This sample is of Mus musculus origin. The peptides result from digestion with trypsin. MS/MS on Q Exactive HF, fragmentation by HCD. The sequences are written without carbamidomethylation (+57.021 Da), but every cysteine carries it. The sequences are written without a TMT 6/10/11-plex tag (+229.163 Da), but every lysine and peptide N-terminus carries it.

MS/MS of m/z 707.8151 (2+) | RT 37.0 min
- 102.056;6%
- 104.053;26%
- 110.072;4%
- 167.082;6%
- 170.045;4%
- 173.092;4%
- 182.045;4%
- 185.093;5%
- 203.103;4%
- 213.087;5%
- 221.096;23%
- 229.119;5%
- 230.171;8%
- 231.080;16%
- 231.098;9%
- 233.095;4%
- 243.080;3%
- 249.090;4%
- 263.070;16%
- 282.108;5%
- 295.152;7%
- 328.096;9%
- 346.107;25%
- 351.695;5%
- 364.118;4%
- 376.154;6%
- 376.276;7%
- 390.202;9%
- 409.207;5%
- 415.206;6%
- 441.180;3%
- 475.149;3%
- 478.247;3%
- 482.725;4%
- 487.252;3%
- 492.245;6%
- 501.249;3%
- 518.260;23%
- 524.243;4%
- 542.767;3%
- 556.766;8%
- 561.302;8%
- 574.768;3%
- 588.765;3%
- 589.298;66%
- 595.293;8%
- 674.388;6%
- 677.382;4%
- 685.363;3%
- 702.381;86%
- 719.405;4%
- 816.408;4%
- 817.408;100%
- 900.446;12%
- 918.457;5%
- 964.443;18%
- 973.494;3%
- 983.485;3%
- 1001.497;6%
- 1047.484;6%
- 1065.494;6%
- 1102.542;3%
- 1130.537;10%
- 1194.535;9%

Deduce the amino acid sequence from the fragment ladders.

Precursor: m/z 707.8151; charge: 2+; neutral mass: 1413.616 Da.

b ions read from the N-terminal end; the starting point is a proton (1.007):
b1 390.202: +389.195 = C(+57.02) with the terminal +229.16
b2 518.260: +128.058 = Q
b3 589.298: +71.038 = A
b4 702.381: +113.083 = L/I
b5 817.408: +115.027 = D
b6 964.443: +147.035 = M(+15.99)
b7 1065.494: +101.051 = T
b8 1194.535: +129.041 = E
Step from the last b ion to MH+ less water: 202.08 = a gap, perhaps A + M, or D + S, or T + T

Putting the steps together: CQALDM[Oxidation]TE<202.08>. This is not a full sequence. Mass does not tell L from I, so L stands for either.

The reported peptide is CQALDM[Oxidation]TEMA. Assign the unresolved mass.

Gap 202.08 -> MA (202.078)
Its calculated mass is 1413.614 Da, and the precursor gives 1413.616.

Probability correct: 0.99
Matched peaks: imm(E) (102.056), imm(M) (104.053), internal-TE-CO (203.103), internal-TE-H2O (213.087), y2 (221.096), internal-LD (229.119), cleaved tag (230.171), internal-M[Oxidation]T-H2O (231.080), internal-TE (231.098), internal-M[Oxidation]T (249.090), internal-DM[Oxidation] (263.070), internal-DM[Oxidation]T-H2O (346.107), internal-DM[Oxidation]T (364.118), internal-LDM[Oxidation] (376.154), b1 (390.202), b2 (518.260), a3 (561.302), b3 (589.298), a4 (674.388), b4 (702.381), b5 (817.408), b6-CH4SO (900.446), b6 (964.443), b7-CH4SO (1001.497), b7-H2O (1047.484), b7 (1065.494), b8-CH4SO (1130.537), b8 (1194.535)